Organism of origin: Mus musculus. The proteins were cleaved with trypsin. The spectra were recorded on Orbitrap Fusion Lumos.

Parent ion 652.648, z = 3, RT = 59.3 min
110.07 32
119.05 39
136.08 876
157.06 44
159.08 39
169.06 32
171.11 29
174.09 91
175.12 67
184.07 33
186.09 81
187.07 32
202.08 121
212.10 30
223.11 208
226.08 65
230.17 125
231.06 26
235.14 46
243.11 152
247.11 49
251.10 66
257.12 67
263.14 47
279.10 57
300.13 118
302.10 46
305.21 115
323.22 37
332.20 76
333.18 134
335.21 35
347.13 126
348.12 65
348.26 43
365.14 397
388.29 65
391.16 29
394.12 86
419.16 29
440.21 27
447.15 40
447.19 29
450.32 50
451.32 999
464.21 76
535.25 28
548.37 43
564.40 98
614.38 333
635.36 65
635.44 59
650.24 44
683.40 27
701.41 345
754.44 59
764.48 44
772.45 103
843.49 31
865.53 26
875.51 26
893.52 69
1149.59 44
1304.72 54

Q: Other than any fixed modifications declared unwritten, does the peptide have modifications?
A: Yes. The peptide carries the following: a TMTpro tag on K15.

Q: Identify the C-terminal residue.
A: K = lysine.

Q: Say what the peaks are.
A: 451.32 is y1 +K[+304.2071] | 614.38 is y2 +Y | 701.41 is y3 +S | 772.45 is y4 +A | 843.49 is y5 +A | 202.08 is b2 +NS | 365.14 is b3 +Y | 464.21 is b4 +V | 535.25 is b5 +A | 683.40 is y3-H2O | 754.44 is y4-H2O | 184.07 is b2-H2O | 347.13 is b3-H2O | 348.12 is b3-NH3 | 447.19 is b4-NH3 | 174.09 is a2 | 159.08 is int. AS | 171.11 is int. VA | 186.09 is int. GQ | 187.07 is int. DA | 223.11 is int. SY-CO | 231.06 is int. DD | 235.14 is int. YV-CO | 251.10 is int. SY | 257.12 is int. AGQ | 263.14 is int. YV | 279.10 is int. YD | 302.10 is int. DDA | 394.12 is int. YDD | 136.08 is Imm-Y | 305.21 is tag ion

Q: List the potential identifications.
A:
1. NSYVAGQYDDAASYK[+304.2071] (confident, 99%)

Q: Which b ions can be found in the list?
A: b2, b3, b4 and b5.

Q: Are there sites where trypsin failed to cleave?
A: Missed sites: 0.